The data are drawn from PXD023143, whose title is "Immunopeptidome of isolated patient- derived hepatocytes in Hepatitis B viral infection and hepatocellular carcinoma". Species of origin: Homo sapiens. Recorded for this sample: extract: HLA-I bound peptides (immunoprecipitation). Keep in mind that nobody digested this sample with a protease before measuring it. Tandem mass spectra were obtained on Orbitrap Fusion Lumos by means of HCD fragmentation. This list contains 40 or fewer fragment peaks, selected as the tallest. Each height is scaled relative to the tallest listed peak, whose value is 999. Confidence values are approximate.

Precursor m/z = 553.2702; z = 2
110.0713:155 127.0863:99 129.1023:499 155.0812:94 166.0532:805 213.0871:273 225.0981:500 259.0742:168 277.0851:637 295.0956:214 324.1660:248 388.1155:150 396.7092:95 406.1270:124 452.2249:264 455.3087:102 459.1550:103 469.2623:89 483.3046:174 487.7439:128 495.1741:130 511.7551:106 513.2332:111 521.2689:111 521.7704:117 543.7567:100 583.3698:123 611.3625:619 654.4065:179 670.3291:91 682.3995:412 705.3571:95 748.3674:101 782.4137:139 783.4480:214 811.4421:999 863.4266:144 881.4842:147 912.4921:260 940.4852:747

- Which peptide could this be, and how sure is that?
  LRNVQAEEM(ox) 99%

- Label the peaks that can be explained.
  166.0532 -> y1, 277.0851 -> y2-H2O, 295.0956 -> y2, 406.1270 -> y3-H2O, 455.3087 -> a4, 483.3046 -> b4, 495.1741 -> y4, 521.2689 -> precursor-CH4SO++, 521.7704 -> precursor-CH4SO++ M+1, 583.3698 -> a5, 611.3625 -> b5, 654.4065 -> a6, 682.3995 -> b6, 783.4480 -> a7, 811.4421 -> b7, 912.4921 -> a8, 940.4852 -> b8

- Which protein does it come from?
  ATP synthase F(1) complex subunit alpha, mitochondrial (ATP5F1A, P25705), residues 87 to 95.

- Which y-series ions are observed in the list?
  y1, y2 and y4.